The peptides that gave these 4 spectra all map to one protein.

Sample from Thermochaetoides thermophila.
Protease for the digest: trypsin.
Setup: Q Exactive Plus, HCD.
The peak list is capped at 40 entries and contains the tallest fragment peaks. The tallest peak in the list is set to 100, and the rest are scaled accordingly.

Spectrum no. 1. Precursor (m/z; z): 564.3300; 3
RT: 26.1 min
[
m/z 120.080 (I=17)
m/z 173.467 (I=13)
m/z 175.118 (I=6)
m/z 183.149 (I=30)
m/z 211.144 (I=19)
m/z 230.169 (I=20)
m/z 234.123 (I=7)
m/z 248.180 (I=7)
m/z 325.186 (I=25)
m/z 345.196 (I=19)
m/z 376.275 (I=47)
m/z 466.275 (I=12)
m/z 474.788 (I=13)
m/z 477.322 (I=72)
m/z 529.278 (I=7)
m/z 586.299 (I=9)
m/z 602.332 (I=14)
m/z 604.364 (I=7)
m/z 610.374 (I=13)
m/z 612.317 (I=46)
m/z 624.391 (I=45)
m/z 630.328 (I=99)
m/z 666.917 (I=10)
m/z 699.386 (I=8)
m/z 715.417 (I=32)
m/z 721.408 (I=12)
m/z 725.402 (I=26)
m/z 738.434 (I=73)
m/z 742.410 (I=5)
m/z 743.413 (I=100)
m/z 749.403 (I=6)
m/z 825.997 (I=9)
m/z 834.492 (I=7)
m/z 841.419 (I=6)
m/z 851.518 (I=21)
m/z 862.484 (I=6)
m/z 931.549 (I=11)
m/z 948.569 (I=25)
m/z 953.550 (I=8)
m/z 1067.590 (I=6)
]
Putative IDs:
1. [TMT6plex]-DPSTIPLNFTK[TMT6plex] - 0.99
Matched peaks: imm. F (120.080), internal IP-CO (183.149), internal IP (211.144), intact tag (230.169), internal PLN (325.186), b1 (345.196), y1 (376.275), y6-NH3++ (466.275), y6++ (474.788), y2 (477.322), b3 (529.278), a4 (602.332), b4-H2O (612.317), y3 (624.391), b4 (630.328), a5 (715.417), y4-NH3 (721.408), b5-H2O (725.402), y4 (738.434), b5 (743.413), y5-NH3 (834.492), y5 (851.518), y6-NH3 (931.549), y6 (948.569), b7 (953.550), b8 (1067.590)

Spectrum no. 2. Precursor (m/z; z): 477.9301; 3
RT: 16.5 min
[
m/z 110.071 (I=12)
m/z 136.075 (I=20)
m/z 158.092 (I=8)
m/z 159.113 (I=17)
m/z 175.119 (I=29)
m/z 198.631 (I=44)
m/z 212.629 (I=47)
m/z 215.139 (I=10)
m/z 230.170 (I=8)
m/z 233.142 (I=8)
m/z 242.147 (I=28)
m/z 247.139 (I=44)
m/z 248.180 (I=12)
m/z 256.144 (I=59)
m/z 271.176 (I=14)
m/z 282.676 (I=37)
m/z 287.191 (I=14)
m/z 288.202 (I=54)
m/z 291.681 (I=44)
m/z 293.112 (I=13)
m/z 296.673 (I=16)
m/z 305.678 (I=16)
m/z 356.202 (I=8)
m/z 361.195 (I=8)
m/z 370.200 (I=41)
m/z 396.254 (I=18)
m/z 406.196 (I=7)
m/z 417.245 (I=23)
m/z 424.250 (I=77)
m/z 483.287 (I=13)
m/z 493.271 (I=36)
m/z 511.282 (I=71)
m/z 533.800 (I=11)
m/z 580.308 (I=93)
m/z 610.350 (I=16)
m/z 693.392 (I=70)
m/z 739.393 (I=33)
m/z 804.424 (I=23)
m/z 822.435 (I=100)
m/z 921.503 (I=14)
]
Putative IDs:
1. [TMT6plex]-GHSVEIYELR - 0.99
Matched peaks: imm. H (110.071), imm. Y (136.075), y1-NH3 (158.092), y1 (175.119), b2++ (212.629), intact tag (230.170), b3-H2O++ (247.139), b3++ (256.144), y2-NH3 (271.176), b1 (287.191), y2 (288.202), internal YE (293.112), b4-H2O++ (296.673), b4++ (305.678), b5-H2O++ (361.195), b5++ (370.200), a2 (396.254), internal EIY (406.196), y3 (417.245), b2 (424.250), a3 (483.287), b3-H2O (493.271), b3 (511.282), y4 (580.308), b4 (610.350), y5 (693.392), b5 (739.393), y6-H2O (804.424), y6 (822.435), y7 (921.503)

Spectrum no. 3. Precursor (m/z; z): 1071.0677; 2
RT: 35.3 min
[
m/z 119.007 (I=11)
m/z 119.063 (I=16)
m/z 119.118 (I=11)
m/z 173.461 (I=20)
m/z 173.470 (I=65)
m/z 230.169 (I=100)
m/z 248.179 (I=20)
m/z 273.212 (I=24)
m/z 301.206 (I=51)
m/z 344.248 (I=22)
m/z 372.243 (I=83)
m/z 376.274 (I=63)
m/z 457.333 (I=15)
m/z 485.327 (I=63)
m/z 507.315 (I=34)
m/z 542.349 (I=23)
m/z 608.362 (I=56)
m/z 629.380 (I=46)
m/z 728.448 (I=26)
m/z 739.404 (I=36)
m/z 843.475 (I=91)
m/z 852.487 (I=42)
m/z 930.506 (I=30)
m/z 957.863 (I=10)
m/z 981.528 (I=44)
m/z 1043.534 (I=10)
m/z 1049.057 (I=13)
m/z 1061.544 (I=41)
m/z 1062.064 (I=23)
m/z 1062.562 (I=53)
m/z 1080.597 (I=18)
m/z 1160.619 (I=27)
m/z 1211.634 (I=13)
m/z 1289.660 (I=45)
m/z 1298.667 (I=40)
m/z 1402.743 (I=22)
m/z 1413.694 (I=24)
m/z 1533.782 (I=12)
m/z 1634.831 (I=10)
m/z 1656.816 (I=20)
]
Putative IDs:
1. [TMT6plex]-AALGSVDSMVELMTMK[TMT6plex] - 0.99
Matched peaks: intact tag (230.169), a1 (273.212), b1 (301.206), a2 (344.248), b2 (372.243), y1 (376.274), a3 (457.333), b3 (485.327), y2 (507.315), b4 (542.349), y3 (608.362), b5 (629.380), b6 (728.448), y4 (739.404), b7 (843.475), y5 (852.487), b8 (930.506), y6 (981.528), b9-H2O (1043.534), b9 (1061.544), precursor-H2O++ (1062.064), precursor-NH3++ (1062.562), y7 (1080.597), b10 (1160.619), y8 (1211.634), b11 (1289.660), y9 (1298.667), b12 (1402.743), y10 (1413.694), b13 (1533.782), b14 (1634.831), y13 (1656.816)

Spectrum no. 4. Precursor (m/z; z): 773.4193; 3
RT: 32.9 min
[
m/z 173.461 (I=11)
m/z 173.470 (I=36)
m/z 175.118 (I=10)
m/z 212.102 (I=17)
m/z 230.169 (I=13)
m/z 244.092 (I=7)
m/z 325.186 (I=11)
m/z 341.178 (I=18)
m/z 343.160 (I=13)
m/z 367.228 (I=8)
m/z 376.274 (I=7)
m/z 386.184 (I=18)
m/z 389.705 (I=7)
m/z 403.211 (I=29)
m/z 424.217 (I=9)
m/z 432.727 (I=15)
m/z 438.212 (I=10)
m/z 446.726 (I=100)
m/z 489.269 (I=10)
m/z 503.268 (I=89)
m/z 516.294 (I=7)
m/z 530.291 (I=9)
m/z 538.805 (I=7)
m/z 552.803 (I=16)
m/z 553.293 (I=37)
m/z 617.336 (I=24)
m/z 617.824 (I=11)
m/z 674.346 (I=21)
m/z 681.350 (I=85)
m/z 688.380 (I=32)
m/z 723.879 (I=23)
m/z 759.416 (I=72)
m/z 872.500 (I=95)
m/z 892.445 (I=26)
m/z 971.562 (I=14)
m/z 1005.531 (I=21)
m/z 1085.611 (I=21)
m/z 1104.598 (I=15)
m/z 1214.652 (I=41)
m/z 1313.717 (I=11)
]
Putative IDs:
1. [TMT6plex]-HADQPNLVENVLAATIPMR - 0.99
Matched peaks: y1 (175.118), internal PN (212.102), intact tag (230.169), internal DQ (244.092), internal PNL (325.186), b4++ (341.178), internal VEN (343.160), b1 (367.228), y3-NH3 (386.184), b5++ (389.705), y3 (403.211), b6-NH3++ (438.212), b6++ (446.726), b7++ (503.268), y4 (516.294), b8++ (552.803), b3 (553.293), b10++ (674.346), b4 (681.350), y6 (688.380), b11++ (723.879), y7 (759.416), y8 (872.500), b6 (892.445), y9 (971.562), b7 (1005.531), y10 (1085.611), b8 (1104.598), y11 (1214.652), y12 (1313.717)

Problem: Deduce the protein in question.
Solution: Kynurenine 3-monooxygenase (BNA4, G0S2M8, Chaetomium thermophilum).

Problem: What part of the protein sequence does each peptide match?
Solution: GHSVEIYELR (27-36), DPSTIPLNFTK (41-51), HADQPNLVENVLAATIPMR (67-85), AALGSVDSMVELMTMK (496-511).

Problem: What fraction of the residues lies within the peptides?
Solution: A total of 56 of 512 residues (11%).